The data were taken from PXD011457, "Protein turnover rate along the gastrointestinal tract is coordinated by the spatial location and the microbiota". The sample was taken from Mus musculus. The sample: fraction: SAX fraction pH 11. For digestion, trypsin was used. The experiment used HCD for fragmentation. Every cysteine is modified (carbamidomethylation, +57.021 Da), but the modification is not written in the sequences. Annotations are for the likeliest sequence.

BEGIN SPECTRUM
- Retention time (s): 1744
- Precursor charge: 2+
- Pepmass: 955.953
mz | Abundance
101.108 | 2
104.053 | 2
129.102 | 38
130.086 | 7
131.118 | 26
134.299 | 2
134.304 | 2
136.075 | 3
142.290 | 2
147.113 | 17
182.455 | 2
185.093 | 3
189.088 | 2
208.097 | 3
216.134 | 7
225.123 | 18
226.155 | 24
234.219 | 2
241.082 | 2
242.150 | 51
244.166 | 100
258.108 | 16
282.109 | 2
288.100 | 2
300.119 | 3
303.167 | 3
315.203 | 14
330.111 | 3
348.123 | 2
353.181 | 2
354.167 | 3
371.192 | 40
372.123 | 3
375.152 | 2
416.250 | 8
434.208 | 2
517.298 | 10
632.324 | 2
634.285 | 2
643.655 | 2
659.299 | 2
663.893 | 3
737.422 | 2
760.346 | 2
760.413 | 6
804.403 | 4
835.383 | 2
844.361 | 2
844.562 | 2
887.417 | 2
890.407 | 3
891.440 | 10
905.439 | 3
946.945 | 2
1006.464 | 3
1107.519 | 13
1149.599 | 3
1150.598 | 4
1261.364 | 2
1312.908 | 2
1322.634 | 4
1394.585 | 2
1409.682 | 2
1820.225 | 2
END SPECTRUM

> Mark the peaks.
147.113 y1, 244.166 y2, 315.203 y3, 416.250 y4, 517.298 y5, 632.324 y6, 891.440 y9, 1006.464 y10, 1322.634 y13, 1409.682 y14, 835.383 y16++, 242.150 b2, 371.192 b3, 905.439 b8, 129.102 y1-H2O, 130.086 y1-NH3, 226.155 y2-H2O, 890.407 y17-H2O++, 225.123 b2-NH3, 353.181 b3-H2O, 354.167 b3-NH3, 946.945 parent-H2O++, 216.134 internal SK, 258.108 internal QE, 303.167 internal SSK, 330.111 internal EMS-H2O, 348.123 internal EMS, 375.152 internal TDSA, 434.208 internal MSSK, 101.108 Imm-K, 104.053 Imm-M

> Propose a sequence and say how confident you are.
LQEMSSKTDSATDTTAPK (confidence 99%)

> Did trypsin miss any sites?
1; cleavage was missed after K7.

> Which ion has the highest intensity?
The signal at m/z 244.166 corresponds to y2, namely the last 2 residues (PK), charge 1+.